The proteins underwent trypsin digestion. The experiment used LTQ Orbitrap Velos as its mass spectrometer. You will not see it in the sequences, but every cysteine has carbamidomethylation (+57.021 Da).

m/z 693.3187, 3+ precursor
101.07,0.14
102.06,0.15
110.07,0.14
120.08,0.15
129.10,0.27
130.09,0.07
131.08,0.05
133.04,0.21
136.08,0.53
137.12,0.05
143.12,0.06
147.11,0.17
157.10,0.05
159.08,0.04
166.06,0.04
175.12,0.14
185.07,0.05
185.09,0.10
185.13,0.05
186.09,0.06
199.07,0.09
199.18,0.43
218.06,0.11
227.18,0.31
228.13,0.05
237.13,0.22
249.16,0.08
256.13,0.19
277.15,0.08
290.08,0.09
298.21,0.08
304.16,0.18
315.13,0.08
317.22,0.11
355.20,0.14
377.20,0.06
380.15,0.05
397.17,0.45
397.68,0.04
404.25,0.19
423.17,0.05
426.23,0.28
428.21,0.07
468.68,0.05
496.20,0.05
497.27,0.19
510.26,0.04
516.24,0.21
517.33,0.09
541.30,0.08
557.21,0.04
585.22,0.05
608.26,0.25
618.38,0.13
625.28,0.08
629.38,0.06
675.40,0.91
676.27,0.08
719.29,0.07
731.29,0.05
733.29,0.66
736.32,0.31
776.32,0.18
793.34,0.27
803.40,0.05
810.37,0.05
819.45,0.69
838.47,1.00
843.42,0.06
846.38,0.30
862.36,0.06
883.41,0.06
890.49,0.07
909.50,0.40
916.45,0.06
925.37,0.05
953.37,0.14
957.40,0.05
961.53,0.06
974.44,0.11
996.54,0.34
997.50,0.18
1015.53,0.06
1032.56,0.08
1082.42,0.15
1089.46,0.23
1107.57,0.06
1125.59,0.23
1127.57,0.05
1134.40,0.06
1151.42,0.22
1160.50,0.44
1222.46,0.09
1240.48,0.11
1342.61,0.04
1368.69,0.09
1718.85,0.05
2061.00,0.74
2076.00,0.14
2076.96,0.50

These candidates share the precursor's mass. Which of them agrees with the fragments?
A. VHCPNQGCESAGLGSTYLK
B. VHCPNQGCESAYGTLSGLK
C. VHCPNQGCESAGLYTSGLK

Option B. b and y ions matched: 15 for A, 20 for B and 17 for C.

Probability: 0.99
Assigned peaks:
| m/z | ion |
|---|---|
| 147.11 | y1 |
| 317.22 | y3 |
| 404.25 | y4 |
| 517.33 | y5 |
| 618.38 | y6 |
| 675.40 | y7 |
| 838.47 | y8 |
| 909.50 | y9 |
| 996.54 | y10 |
| 1125.59 | y11 |
| 1342.61 | y13 |
| 237.13 | b2 |
| 397.17 | b3 |
| 608.26 | b5 |
| 736.32 | b6 |
| 793.34 | b7 |
| 953.37 | b8 |
| 1082.42 | b9 |
| 585.22 | b10++ |
| 1240.48 | b11 |
| 129.10 | y1-H2O |
| 130.09 | y1-NH3 |
| 1107.57 | y11-H2O |
| 719.29 | b6-NH3 |
| 776.32 | b7-NH3 |
| 468.68 | b8-NH3++ |
| 1151.42 | b10-H2O |
| 1222.46 | b11-H2O |
| 925.37 | a8 |
| 131.08 | SA-CO internal |
| 159.08 | SA internal |
| 186.09 | QG internal |
| 218.06 | GC internal |
| 290.08 | CE internal |
| 557.21 | PNQGC internal |
| 101.07 | Q immonium |
| 102.06 | E immonium |
| 110.07 | H immonium |
| 133.04 | C(cam) immonium |
| 136.08 | Y immonium |